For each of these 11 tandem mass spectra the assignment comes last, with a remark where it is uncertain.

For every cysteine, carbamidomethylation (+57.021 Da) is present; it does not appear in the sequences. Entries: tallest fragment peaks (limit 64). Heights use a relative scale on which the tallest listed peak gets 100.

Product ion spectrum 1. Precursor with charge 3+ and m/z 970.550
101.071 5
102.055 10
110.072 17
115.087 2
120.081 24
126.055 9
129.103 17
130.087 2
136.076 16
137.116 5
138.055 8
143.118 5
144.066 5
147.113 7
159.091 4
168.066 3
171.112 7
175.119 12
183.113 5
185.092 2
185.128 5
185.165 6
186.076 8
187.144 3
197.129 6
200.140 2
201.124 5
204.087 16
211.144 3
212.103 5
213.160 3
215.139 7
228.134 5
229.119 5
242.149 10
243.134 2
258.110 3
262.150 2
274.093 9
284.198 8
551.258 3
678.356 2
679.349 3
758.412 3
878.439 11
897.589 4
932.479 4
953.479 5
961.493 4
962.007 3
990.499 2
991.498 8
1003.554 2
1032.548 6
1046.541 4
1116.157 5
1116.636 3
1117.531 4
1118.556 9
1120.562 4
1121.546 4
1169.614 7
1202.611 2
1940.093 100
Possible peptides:
1. AVLAADHPKPIFGVCLGHQLLALALGAR with an M+1 precursor 0.60
Fragment matches: {"Imm-Q": 101.071, "Imm-H": 110.072, "Imm-F": 120.081, "a2": 143.118, "b2": 171.112, "y1": 175.119, "b3": 284.198, "b7": 678.356, "y9": 897.589, "y21++": 1116.157}

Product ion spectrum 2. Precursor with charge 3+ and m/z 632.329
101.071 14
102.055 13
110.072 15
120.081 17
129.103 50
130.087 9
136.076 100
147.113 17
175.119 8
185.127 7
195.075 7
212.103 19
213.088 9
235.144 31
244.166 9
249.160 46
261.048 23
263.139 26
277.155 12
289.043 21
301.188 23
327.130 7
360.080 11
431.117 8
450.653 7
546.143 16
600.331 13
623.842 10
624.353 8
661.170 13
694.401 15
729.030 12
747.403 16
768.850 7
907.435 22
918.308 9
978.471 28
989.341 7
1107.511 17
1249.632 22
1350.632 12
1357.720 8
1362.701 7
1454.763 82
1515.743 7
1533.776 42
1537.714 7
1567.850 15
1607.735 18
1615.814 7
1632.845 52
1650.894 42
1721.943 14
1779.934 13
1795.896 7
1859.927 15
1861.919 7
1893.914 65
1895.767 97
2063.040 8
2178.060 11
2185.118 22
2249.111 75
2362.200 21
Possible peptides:
1. NPDLPNAAQAQKEEQLK with an M+1 precursor 0.80
Fragment matches: {"Imm-Q": 101.071, "Imm-E": 102.055, "y1-H2O": 129.103, "y1-NH3": 130.087, "y1": 147.113, "b2-NH3": 195.075, "b2": 212.103, "b3": 327.130, "y12": 1357.720, "y13": 1454.763, "y14": 1567.850, "y16": 1779.934}

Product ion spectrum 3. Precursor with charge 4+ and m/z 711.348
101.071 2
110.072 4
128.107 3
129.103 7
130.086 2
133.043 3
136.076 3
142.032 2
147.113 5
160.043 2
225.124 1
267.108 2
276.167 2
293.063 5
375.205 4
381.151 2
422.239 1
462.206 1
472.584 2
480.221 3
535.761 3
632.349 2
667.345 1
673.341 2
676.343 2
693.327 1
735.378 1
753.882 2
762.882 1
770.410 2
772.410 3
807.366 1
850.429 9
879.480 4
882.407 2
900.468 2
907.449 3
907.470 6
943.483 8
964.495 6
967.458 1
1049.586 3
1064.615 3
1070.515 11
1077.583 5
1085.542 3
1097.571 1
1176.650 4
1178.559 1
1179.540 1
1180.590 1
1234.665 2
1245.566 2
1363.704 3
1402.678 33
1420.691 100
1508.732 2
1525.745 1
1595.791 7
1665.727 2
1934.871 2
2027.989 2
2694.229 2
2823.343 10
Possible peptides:
1. KRGEEGLHGIVSCTACGQQVNHFQK with an M+2 precursor 0.99
Fragment matches: {"Imm-Q": 101.071, "Imm-H": 110.072, "y1-H2O": 129.103, "y1-NH3": 130.086, "Imm-C(cam)": 133.043, "y1": 147.113, "y3": 422.239, "b12++": 632.349, "y5": 673.341, "b14-H2O++": 753.882, "b14++": 762.882, "b7": 770.410, "y6": 772.410, "a8": 879.480, "y15++": 882.407, "y7": 900.468, "b8": 907.470, "b9": 964.495, "y17++": 967.458, "a10": 1049.586, "b10": 1077.583, "y9": 1085.542, "b11": 1176.650, "y10": 1245.566, "parent++": 1420.691, "b15": 1595.791, "b24": 2694.229}

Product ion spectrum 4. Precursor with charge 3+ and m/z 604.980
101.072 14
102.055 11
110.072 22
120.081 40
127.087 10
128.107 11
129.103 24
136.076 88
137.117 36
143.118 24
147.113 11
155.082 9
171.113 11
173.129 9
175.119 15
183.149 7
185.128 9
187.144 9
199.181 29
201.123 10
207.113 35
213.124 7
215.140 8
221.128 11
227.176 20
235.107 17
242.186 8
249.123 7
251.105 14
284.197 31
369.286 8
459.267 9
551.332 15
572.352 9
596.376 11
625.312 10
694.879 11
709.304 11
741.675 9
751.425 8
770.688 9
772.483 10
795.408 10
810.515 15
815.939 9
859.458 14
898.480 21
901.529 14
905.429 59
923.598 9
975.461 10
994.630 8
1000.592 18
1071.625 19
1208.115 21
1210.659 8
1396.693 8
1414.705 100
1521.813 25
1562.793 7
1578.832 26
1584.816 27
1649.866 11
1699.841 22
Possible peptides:
1. YAGPEDDAAITLAFSK(+8.01)K(+8.01) 0.60
Fragment matches: {"Imm-E": 102.055, "Imm-F": 120.081, "Imm-Y": 136.076, "y1-H2O": 137.117, "a2": 207.113, "b2": 235.107, "y5": 596.376, "y7": 810.515, "y8": 923.598, "y9": 994.630, "y14": 1521.813, "y15": 1578.832, "y16": 1649.866}

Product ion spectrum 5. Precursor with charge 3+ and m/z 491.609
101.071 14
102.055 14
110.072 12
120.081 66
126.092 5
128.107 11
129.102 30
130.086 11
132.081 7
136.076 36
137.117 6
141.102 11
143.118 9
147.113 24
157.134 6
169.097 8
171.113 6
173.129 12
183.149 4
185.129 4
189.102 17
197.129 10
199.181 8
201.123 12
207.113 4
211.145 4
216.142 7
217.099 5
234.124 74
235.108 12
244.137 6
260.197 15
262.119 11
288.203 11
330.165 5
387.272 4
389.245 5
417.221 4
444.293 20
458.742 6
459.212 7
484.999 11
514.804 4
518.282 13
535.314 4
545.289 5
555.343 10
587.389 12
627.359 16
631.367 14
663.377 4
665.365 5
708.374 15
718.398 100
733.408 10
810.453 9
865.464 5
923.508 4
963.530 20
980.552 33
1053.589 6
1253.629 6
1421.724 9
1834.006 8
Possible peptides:
1. EELWRKLEELK 0.90
Fragment matches: {"a1": 102.055, "y1-H2O": 129.102, "y1-NH3": 130.086, "y1": 147.113, "y2": 260.197, "y4": 518.282, "y5": 631.367, "y10-H2O++": 663.377}

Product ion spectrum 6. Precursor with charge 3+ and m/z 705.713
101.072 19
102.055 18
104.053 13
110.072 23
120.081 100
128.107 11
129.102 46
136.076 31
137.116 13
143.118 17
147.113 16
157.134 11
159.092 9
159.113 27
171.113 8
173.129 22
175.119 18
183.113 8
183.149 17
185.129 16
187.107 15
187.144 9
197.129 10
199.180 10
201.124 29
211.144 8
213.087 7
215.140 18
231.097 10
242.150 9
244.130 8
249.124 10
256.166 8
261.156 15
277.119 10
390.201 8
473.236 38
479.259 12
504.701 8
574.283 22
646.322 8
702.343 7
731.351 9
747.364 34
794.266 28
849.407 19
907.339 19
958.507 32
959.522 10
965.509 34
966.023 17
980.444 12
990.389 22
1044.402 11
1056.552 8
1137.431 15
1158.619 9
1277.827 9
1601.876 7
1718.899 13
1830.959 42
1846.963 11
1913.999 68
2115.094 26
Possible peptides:
1. VTFELFADK(+8.01)VPITAENFR(+10.01) 0.55
Fragment matches: {"Imm-E": 102.055, "Imm-F": 120.081, "a2": 173.129, "b2-H2O": 183.113, "y1": 185.129, "b2": 201.124, "int(FEL)": 390.201, "y8++": 479.259, "y5": 646.322, "y6": 747.364, "b17++": 966.023, "y9": 1056.552, "b10": 1158.619, "b17-NH3": 1913.999}

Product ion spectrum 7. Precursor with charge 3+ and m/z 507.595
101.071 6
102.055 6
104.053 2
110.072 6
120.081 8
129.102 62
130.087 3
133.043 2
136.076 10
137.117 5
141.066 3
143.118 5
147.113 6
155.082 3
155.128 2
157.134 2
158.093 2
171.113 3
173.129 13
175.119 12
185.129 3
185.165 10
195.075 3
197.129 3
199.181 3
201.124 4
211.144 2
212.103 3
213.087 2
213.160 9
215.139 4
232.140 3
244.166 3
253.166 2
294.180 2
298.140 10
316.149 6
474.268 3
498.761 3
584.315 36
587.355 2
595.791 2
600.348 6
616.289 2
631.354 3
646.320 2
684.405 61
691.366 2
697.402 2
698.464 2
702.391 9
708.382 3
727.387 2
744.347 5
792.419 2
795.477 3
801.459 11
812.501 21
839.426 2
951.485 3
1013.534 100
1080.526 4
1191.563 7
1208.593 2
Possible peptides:
1. QALQEEIDR(+10.01)ESGK(+8.01) 0.30
Fragment matches: {"a1": 101.071, "Imm-E": 102.055, "y1-H2O": 137.117, "y1": 155.128, "y10-H2O++": 595.791, "b11-H2O++": 646.320, "y8": 951.485, "y9": 1080.526, "y10-NH3": 1191.563, "y10": 1208.593}

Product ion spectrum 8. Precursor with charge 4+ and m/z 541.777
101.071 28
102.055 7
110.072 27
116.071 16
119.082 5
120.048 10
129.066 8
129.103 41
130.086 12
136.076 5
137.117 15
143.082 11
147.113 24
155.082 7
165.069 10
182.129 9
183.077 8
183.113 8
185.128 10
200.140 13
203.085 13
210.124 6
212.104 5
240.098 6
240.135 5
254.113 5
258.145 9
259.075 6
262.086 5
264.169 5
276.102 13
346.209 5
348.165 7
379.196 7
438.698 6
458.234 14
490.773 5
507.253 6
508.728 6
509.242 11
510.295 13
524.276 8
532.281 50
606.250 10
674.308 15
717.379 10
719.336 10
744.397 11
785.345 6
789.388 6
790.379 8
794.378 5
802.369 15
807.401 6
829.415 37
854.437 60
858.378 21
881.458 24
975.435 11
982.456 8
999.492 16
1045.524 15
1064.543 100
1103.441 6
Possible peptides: unidentified

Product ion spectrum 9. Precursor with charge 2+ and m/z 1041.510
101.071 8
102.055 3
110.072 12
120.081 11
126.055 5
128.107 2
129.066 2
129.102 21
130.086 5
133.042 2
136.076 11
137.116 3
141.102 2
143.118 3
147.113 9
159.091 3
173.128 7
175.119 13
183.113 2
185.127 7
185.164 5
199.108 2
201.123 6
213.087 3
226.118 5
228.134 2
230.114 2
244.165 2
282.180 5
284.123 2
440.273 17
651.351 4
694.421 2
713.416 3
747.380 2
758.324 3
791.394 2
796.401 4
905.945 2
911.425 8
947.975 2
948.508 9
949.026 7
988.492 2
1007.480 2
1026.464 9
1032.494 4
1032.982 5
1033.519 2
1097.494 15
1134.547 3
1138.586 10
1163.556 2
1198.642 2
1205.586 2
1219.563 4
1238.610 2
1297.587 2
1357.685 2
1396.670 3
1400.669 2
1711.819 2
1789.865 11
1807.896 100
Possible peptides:
1. WSPPEFVLVDDSGPDHRK with an M+1 precursor 0.90
Fragment matches: {"Imm-E": 102.055, "Imm-H": 110.072, "Imm-F": 120.081, "y1-H2O": 129.102, "y1-NH3": 130.086, "y1": 147.113, "Imm-W": 159.091, "int(PD)": 213.087, "y3": 440.273, "y7": 796.401, "y8": 911.425, "y17++": 947.975, "y9": 1026.464, "parent-NH3++": 1032.494, "y11": 1238.610, "y16-H2O": 1789.865, "y16": 1807.896}

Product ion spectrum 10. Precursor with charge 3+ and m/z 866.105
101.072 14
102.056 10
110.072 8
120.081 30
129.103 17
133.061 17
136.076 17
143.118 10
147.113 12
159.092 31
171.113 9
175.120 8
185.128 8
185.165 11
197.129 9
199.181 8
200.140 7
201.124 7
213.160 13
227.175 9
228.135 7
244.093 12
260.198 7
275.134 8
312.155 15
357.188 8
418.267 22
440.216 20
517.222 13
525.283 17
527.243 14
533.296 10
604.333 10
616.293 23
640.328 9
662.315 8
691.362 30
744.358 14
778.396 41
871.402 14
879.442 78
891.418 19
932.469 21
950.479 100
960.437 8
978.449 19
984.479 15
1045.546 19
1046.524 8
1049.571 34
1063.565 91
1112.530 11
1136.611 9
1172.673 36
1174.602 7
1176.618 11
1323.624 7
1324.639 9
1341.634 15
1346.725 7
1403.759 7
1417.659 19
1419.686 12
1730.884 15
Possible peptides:
1. GIWCVQFSPVDQILATSSADGTLK with an M+3 precursor 0.98
Fragment matches: {"Imm-Q": 101.072, "Imm-F": 120.081, "y1-H2O": 129.103, "a2": 143.118, "y1": 147.113, "Imm-W": 159.092, "b2": 171.113, "int(LA)": 185.128, "int(PV)": 197.129, "int(IL-CO)": 199.181, "int(VQ-CO)": 200.140, "y4-NH3++": 201.124, "int(IL)": 227.175, "int(VQ)": 228.135, "int(DQ)": 244.093, "y2": 260.198, "int(PVD)": 312.155, "b3": 357.188, "y4": 418.267, "int(PVDQ)": 440.216, "b4": 517.222, "y5": 533.296, "y6": 604.333, "b5": 616.293, "y7": 691.362, "b6": 744.358, "y8": 778.396, "y9": 879.442, "b7": 891.418, "y10-H2O": 932.469, "y10": 950.479, "b8-H2O": 960.437, "b8": 978.449, "y11-H2O": 1045.546, "y11": 1063.565, "b12": 1417.659}

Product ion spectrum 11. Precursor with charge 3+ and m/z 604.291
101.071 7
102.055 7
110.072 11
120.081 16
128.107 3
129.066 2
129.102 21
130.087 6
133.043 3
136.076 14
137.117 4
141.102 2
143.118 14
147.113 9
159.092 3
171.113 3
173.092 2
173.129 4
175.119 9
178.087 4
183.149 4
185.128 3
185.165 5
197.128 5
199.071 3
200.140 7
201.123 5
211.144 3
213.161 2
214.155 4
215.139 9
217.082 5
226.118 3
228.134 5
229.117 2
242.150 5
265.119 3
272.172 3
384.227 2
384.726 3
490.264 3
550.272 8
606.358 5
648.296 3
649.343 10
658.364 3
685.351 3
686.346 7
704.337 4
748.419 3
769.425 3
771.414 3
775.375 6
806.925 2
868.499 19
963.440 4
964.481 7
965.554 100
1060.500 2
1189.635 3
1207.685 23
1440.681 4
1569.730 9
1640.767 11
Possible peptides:
1. RM(+15.99)ATEVAADSLGEEWK with an M+2 precursor 0.75
Fragment matches: {"Imm-E": 102.055, "y1-H2O": 129.102, "y1-NH3": 130.087, "y1": 147.113, "Imm-W": 159.092, "y5": 648.296, "b6": 704.337, "b7": 775.375, "y8": 963.440}

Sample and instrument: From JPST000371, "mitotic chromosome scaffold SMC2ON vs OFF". The specimen is from Gallus gallus. The study compares the protein composition of mitotic chromosome scaffolds from chicken cells with the condensin subunit SMC2 switched on or off. It uses SILAC labelling so that both conditions are mixed and quantified within the same runs. The proteins were cleaved with trypsin. Instrument | LTQ Orbitrap Velos.